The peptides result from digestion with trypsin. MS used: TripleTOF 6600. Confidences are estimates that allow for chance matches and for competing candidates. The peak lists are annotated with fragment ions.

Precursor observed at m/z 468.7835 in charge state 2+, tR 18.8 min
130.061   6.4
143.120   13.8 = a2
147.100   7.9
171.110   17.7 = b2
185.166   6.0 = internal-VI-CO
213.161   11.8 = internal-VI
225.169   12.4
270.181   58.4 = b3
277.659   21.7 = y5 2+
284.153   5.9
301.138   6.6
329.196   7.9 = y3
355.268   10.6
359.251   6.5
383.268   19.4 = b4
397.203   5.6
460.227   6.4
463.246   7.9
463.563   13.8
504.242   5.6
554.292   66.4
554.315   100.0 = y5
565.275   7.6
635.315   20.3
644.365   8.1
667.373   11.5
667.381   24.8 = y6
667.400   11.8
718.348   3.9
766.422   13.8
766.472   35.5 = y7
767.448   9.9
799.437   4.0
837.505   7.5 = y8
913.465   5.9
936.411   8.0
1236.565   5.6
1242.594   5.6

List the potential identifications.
{"VAVIPQPGR": 0.99}

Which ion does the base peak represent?
m/z 554.315 represents y5, namely the last 5 residues (PQPGR), charge 1+.